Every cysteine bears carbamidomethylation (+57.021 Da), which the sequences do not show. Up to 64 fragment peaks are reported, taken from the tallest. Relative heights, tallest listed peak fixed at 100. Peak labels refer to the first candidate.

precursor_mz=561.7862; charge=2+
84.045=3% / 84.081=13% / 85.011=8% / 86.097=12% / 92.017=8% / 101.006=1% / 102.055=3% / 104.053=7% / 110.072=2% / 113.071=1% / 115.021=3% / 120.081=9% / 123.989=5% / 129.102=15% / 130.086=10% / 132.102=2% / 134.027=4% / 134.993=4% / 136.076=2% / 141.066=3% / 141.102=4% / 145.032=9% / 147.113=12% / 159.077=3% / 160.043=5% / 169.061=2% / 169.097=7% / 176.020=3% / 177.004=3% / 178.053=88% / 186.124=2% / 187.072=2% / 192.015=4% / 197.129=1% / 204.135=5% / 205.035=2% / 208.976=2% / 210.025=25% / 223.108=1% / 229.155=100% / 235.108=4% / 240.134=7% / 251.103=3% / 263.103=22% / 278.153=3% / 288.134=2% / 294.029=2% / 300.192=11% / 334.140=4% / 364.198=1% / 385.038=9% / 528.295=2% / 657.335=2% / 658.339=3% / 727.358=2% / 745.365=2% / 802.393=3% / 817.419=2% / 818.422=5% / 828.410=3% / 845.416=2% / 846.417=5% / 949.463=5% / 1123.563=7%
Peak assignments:
147.113: y1 +K
278.153: y2 +M
528.295: b4
657.335: b5 +E
845.416: b7 +ST
129.102: y1-H2O
130.086: y1-NH3
364.198: b3-NH3
84.045: a1
197.129: a2
817.419: a7
84.081: immonium K-NH3
86.097: immonium L/I
102.055: immonium E
104.053: immonium M
120.081: immonium F
Suggested sequence: [Gln->pyro-Glu]-QLRFESTMK
Chance of being right: 0.90
Mods: cyclisation to pyroglutamate on the N-terminus
Theoretical neutral mass: 1121.5539 Da
Backbone bonds with an ion: 4 of 8
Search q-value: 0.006
From protein: Caspase-14 (CASP14, P31944)
Protein positions: 45-53
Species: Homo sapiens
Residues whose order the peaks leave open: Q1-F4, S6-T7

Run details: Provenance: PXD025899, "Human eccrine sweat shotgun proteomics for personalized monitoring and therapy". The sample is from Homo sapiens. Protease used: trypsin. For these measurements the instrument was Q Exactive Plus. The software merged each recognised isotope cluster into one peak at charge 1.